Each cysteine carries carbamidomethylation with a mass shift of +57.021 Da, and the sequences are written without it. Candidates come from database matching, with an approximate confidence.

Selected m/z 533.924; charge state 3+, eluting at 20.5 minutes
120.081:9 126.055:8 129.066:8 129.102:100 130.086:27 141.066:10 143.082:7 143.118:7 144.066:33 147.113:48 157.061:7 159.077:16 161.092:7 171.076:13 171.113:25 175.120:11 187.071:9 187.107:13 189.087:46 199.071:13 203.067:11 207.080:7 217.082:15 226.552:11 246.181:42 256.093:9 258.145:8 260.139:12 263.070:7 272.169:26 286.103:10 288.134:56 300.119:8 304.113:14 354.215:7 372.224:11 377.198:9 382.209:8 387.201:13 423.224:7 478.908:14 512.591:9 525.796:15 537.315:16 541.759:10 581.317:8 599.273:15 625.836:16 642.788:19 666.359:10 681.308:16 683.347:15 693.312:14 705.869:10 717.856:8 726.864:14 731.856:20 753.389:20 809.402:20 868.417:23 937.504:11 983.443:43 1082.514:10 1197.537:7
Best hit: M[Oxidation]SDAELKKEEFEK
Certainty: 0.99
Mods: oxidation on M1; Calculated mass: 1598.7498 Da; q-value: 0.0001
Marked peaks: 120.081 is immonium F, 129.102 is y1-H2O, 130.086 is y1-NH3, 147.113 is y1, 171.076 is b2-CH4SO, 207.080 is a2, 258.145 is y2-H2O, 286.103 is b3-CH4SO, 423.224 is y3, 512.591 is precursor-CH4SO^3+, 525.796 is y8^2+, 581.317 is y9-H2O^2+, 625.836 is y10^2+, 681.308 is y5, 683.347 is y11^2+, 717.856 is y12-H2O^2+, 726.864 is y12^2+, 809.402 is y6, 937.504 is y7

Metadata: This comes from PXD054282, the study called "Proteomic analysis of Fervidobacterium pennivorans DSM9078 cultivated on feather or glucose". Sample origin: Fervidobacterium pennivorans DSM 9078. The sample: strain: DSM 9078; genome: CP003260. Digested with trypsin. The measurements were made on Orbitrap Exploris 480.